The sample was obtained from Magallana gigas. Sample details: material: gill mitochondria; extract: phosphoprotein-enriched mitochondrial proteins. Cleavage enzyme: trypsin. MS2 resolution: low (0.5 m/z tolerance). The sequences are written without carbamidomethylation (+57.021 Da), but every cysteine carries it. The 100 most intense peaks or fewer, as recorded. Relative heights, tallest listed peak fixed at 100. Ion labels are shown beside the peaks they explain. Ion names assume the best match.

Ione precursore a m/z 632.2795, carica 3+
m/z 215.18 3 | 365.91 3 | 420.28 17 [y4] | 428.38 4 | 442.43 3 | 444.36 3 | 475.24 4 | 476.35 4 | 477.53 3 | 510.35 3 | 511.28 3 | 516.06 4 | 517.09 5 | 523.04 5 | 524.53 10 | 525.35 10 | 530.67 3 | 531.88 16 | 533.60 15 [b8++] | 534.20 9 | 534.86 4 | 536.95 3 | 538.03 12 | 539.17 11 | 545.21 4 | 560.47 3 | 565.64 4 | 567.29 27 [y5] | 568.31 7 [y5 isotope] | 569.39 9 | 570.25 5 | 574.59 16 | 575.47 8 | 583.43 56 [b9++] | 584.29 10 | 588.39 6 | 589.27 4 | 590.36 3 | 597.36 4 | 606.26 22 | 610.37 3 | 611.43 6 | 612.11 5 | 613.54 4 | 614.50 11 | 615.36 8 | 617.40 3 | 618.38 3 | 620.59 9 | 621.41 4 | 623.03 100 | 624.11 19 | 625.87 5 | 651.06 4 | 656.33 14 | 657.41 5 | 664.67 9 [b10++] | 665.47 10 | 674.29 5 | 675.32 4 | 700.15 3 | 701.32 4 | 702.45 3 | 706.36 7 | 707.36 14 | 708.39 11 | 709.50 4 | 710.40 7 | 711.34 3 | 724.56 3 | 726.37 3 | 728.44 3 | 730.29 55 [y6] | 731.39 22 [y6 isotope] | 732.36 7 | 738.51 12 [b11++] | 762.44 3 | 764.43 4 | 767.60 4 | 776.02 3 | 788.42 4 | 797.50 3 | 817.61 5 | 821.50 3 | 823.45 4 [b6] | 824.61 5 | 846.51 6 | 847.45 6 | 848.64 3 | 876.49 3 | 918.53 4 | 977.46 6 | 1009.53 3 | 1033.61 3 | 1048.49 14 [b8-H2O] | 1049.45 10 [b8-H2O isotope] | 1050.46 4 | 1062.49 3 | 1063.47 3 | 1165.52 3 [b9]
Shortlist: {"CEKEFEENVYFGTSR": 0.99}
Chemical formula: C82H119N21O29S; Monoisotopic mass: 1893.8203 Da; Intensity explained: 30%